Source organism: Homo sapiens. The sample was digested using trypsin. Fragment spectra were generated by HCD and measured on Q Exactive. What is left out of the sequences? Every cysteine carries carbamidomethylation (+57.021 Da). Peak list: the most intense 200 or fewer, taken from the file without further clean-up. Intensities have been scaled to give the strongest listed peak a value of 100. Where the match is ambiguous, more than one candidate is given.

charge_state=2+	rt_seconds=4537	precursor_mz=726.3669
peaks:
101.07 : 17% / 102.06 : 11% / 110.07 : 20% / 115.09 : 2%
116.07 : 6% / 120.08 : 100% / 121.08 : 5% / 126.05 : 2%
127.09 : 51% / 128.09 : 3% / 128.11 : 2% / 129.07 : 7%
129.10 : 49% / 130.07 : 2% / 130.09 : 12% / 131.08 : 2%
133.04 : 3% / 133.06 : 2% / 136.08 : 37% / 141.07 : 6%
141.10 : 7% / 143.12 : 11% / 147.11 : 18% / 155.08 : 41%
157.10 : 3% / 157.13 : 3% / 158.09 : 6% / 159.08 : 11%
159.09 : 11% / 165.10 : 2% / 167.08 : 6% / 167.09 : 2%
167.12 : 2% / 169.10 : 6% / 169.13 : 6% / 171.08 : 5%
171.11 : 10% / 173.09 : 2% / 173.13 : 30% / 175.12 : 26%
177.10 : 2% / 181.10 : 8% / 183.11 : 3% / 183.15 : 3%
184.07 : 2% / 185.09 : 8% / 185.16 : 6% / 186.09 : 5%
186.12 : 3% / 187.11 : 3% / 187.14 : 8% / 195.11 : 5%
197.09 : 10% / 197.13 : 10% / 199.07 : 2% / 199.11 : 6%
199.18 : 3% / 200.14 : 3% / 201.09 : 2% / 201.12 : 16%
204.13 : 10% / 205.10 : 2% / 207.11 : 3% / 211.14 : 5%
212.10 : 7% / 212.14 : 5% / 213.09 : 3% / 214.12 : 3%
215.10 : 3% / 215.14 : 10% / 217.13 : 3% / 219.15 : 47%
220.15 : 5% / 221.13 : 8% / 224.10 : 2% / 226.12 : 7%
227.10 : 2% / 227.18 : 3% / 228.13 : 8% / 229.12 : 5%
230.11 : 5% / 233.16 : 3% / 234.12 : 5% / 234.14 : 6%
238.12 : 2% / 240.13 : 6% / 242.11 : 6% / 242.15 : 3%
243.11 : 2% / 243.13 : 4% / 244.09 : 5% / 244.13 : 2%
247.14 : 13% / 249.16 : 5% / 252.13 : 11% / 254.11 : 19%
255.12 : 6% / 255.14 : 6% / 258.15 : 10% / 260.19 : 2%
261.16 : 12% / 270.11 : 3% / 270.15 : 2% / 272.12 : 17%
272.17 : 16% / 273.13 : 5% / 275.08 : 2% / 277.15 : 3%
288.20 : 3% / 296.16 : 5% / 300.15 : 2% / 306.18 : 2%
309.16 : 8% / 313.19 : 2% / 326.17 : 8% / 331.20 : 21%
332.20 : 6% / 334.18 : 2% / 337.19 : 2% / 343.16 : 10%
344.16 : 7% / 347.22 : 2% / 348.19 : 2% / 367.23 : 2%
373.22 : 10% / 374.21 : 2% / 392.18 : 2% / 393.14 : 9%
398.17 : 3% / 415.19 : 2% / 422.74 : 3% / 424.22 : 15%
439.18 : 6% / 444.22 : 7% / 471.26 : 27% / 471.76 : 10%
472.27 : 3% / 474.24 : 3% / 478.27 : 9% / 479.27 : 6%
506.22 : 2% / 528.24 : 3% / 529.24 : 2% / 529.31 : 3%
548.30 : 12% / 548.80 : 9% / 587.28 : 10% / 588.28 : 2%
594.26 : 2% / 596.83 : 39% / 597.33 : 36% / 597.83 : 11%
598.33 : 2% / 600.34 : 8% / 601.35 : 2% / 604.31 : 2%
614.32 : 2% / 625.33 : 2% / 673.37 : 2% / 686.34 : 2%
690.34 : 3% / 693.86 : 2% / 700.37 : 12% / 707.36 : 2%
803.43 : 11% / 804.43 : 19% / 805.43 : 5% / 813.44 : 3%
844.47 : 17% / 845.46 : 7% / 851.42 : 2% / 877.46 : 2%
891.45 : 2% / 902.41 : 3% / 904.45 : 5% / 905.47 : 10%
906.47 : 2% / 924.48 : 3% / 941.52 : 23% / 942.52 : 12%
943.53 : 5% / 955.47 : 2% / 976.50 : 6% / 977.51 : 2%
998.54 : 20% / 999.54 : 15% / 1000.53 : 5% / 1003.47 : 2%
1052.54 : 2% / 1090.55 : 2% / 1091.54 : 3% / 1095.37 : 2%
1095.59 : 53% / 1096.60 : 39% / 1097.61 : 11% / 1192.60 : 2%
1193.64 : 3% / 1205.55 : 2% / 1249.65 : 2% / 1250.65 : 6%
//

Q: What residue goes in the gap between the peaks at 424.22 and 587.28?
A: Gap of 163.06 observed, consistent with residue mass 163.06 for tyrosine (Y).

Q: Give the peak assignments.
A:
  147.11 y1
  204.13 y2
  261.16 y3
  424.22 y4
  587.28 y5
  700.37 y6
  813.44 y7
  976.50 y8
  1091.54 y9
  247.14 b2
  129.10 y1-H2O
  130.09 y1-NH3
  186.12 y2-H2O
  187.11 y2-NH3
  244.13 y3-NH3
  344.16 b3-NH3
  219.15 a2
  393.14 int. NDY
  506.22 int. NDYI
  120.08 immonium F
  136.08 immonium Y
  121.08 immonium F+i
  220.15 a2+i
  588.28 y5+i
  977.51 y8+i

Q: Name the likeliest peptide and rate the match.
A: FVNDYILYYGGK
Probability: 99%
Likely interfering peptide: SLGPPGPPFNITPR (2+, m/z 725.40): y1 175.12, b2 201.12, b3 258.15, y2 272.17, y3 373.22, y5 600.34, y7 844.47, y8 941.52, y9 998.54, y10 1095.59